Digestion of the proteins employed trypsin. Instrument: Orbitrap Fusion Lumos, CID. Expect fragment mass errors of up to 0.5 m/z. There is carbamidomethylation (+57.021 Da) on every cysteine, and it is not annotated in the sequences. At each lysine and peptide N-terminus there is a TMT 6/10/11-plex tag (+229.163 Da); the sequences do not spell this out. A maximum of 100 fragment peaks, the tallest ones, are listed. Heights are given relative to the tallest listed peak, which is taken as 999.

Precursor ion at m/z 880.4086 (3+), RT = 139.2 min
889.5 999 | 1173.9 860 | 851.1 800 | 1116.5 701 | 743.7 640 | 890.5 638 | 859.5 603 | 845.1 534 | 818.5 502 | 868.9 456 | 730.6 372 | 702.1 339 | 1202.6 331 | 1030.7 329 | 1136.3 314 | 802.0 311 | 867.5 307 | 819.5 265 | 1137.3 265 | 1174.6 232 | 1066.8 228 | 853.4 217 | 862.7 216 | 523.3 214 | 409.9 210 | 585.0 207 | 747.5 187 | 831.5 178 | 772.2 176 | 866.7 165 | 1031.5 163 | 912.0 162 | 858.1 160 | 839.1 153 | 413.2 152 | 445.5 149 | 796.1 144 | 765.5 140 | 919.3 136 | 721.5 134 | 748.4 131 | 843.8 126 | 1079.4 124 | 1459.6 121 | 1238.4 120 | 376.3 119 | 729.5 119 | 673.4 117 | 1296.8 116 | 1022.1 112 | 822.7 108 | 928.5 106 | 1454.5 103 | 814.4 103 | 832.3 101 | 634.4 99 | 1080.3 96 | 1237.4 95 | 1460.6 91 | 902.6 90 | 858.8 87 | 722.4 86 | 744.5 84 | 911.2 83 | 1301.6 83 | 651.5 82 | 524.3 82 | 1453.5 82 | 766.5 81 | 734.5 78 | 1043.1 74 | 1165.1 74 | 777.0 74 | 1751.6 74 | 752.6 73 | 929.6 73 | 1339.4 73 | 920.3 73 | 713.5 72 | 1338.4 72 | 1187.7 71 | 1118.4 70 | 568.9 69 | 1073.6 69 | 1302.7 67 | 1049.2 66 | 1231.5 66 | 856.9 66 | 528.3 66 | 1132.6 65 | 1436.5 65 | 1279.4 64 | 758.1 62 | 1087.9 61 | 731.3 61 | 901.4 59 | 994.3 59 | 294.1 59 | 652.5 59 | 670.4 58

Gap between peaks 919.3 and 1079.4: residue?
The spacing comes out at 160.1. That corresponds to cysteine (C) with carbamidomethylation, residue mass 160.0.

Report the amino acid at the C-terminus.
Alanine, written A.

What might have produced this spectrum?
  VFTGLAAPSLDTTGCCNHVDGM(+15.99)A [0.99]

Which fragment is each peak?
889.5,b7
1173.9,b20++
1116.5,b19++
743.7,b13-H2O++
890.5,b7 M+1
818.5,b6
702.1,b12++
1136.3,y10
819.5,b6 M+1
1137.3,y10 M+1
1066.8,b18++
747.5,b5
445.5,b7++
919.3,y8
1079.4,y9
729.5,b5-H2O
634.4,b4
1080.3,y9 M+1
1237.4,y11
911.2,y17++
1301.6,b11
651.5,b11++
1453.5,y13
752.6,b13++
1339.4,y12 M+1
920.3,y8 M+1
1338.4,y12
1118.4,y10-H2O
568.9,y10++
1073.6,b9
1302.7,b11 M+1
1436.5,y13-NH3
901.4,y8-H2O
994.3,y19-H2O++
294.1,y3

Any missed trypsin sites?
None present.

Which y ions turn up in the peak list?
y3, y8, y9, y10, y11, y12, y13 and y17.

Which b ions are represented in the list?
b4, b5, b6, b7, b9, b11, b12, b13, b18, b19 and b20.